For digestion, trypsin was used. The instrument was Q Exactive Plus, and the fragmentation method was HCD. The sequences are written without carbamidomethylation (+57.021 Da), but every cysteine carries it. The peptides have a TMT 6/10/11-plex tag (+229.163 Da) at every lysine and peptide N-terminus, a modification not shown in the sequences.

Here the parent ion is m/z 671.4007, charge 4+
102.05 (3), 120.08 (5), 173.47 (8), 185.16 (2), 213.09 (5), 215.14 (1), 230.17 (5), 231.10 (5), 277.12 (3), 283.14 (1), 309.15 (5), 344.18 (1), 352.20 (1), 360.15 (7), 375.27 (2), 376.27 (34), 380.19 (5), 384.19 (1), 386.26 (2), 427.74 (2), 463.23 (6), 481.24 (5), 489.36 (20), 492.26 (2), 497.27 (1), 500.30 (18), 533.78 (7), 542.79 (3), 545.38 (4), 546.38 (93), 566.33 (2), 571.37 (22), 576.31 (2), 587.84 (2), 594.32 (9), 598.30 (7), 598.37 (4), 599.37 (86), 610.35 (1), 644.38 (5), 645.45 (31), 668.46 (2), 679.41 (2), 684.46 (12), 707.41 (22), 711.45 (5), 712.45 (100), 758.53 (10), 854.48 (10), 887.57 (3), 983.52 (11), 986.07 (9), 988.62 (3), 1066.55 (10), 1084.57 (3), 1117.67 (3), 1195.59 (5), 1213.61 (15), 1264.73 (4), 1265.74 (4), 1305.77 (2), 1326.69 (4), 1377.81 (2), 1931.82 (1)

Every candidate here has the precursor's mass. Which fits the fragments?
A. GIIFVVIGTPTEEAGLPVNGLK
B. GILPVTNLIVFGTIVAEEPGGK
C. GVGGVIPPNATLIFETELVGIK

C, GVGGVIPPNATLIFETELVGIK. For the b and y ions, the match counts are 3 for A, 1 for B and 16 for C.

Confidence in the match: very strong
Identified fragments: b6 712.45; y3 546.38; b5 599.37; y1 376.27; y4 645.45; a5 571.37; y2 489.36; b4 500.30; a6 684.46; y5 758.53; int. PPNATL 594.32; y16 2+ 986.07; int. PPNA 380.19; immonium F 120.08; int. ET 231.10; int. ET-H2O 213.09; int. PPN 309.15; int. PPNAT 481.24; cleaved tag 230.17; y9 isotope 1265.74; y9 1264.73; y7 988.62; y6 887.57; int. FE 277.12; y8 1117.67; immonium E 102.05; b2 386.26; y10 1377.81; b12 1305.77; int. PNA 283.14; int. TEL 344.18; int. PNATL 497.27; int. PNAT 384.19; int. TL 215.14; int. PNATLI 610.35